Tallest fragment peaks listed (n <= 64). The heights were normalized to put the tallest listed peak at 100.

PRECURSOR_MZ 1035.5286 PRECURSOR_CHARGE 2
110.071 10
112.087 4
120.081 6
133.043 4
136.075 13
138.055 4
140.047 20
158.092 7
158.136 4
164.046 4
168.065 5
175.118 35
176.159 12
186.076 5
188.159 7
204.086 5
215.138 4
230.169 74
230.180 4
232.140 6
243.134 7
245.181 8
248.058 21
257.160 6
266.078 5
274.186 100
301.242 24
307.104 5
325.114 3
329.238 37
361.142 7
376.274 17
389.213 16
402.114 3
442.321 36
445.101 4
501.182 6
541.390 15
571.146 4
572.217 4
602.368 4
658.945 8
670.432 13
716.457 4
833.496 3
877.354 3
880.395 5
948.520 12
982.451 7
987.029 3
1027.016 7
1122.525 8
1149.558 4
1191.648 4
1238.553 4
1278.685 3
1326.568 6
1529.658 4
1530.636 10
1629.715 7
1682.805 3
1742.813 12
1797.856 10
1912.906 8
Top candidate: (tmt)-VLVEYDLESSTTDDVR (confidence 99%)
Modifications: a TMT 6/10/11-plex tag on the N-terminus
Theoretical neutral mass: 2069.0367 Da
Precursor error: +2.9 ppm
Share of listed intensity explained: 60%
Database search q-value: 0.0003
Organism: Nematostella vectensis
Order taken from the database: L7-E8, S9-D13
Annotated peaks:
110.071 10 unassigned
112.087 4 immonium R-NH3
120.081 6 unassigned
133.043 4 unassigned
136.075 13 immonium Y
138.055 4 unassigned
140.047 20 unassigned
158.092 7 y1-NH3
158.136 4 unassigned
164.046 4 unassigned
168.065 5 unassigned
175.118 35 y1
176.159 12 unassigned
186.076 5 unassigned
188.159 7 unassigned
204.086 5 unassigned
215.138 4 internal LE-CO
230.169 74 whole tag
230.180 4 unassigned
232.140 6 unassigned
243.134 7 internal LE
245.181 8 unassigned
248.058 21 unassigned
257.160 6 y2-NH3
266.078 5 unassigned
274.186 100 y2
301.242 24 a1
307.104 5 unassigned
325.114 3 unassigned
329.238 37 b1
361.142 7 unassigned
376.274 17 unassigned
389.213 16 y3
402.114 3 unassigned
442.321 36 b2
445.101 4 unassigned
501.182 6 unassigned
541.390 15 b3
571.146 4 unassigned
572.217 4 unassigned
602.368 4 unassigned
658.945 8 unassigned
670.432 13 b4
716.457 4 unassigned
833.496 3 b5
877.354 3 unassigned
880.395 5 y8
948.520 12 b6
982.451 7 unassigned
987.029 3 unassigned
1027.016 7 p-NH3^2
1122.525 8 y10
1149.558 4 unassigned
1191.648 4 unassigned
1238.553 4 unassigned
1278.685 3 unassigned
1326.568 6 unassigned
1529.658 4 y13
1530.636 10 unassigned
1629.715 7 unassigned
1682.805 3 unassigned
1742.813 12 unassigned
1797.856 10 unassigned
1912.906 8 unassigned

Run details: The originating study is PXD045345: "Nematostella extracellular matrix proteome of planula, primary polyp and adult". This sample is of Nematostella vectensis origin. The sample: material: decellularized mesoglea (extracellular matrix). Cleaved with trypsin. MS used: Q Exactive.